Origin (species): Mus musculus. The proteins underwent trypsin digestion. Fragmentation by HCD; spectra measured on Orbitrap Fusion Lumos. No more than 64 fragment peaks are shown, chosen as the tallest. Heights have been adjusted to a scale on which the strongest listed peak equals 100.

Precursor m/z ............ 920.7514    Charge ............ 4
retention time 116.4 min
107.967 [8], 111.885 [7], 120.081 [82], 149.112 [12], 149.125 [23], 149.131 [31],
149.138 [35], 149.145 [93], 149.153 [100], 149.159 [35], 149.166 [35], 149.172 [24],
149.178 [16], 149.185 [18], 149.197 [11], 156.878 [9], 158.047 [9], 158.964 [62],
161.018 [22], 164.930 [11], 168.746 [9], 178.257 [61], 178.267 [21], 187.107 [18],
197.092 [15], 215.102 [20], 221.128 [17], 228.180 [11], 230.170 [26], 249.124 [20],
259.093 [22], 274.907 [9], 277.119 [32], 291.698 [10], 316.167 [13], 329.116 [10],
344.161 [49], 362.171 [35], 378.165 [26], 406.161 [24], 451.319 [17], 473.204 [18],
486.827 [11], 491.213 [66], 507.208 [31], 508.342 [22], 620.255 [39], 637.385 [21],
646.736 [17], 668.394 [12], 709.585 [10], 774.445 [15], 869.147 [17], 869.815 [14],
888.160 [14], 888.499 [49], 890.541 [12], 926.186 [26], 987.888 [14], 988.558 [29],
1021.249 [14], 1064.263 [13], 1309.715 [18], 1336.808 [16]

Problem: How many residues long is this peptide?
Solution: Its length is 24 residues.

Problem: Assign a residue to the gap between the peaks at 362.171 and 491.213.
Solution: Gap of 129.042 observed, consistent with residue mass 129.043 for glutamate (E).

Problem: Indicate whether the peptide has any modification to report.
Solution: Yes. The peptide carries the following: acetylation on the N-terminus, a TMTpro tag on K16, a TMTpro tag on K19 and a TMTpro tag on K24.

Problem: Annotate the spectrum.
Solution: 120.081 [immonium F] | 491.213 [b4] | 344.161 [b3-H2O] | 620.255 [b5] | 362.171 [b3] | 507.208 [int. TFEE] | 378.165 [int. TFE] | 406.161 [int. FEE] | 508.342 [y2] | 637.385 [y3] | 215.102 [b2] | 473.204 [b4-H2O] | 187.107 [a2] | 869.147 [y14 3+] | 646.736 [y9 3+] | 451.319 [y1] | 774.445 [y4] | 197.092 [b2-H2O] | 987.888 [y18 3+] | 888.160 [y15 3+] | 668.394 [y6 2+]

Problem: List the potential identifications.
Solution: [Acetyl]-ATFEEVSVLGFEEFDK[TMTpro]AVK[TMTpro]EHEGK[TMTpro]
ID confidence: 99%
Runners-up: none in contention

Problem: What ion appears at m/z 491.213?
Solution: m/z 491.213 is due to b4, that is, the first 4 residues (ATFE), charge 1+.

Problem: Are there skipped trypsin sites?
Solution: Missed sites: 2, after K16 and K19.

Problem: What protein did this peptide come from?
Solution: Thioredoxin domain-containing protein 17 (Txndc17, Q9CQM5), residues 2 to 25.

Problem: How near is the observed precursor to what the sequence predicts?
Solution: Error +4.4 ppm vs. calculated m/z 920.7473.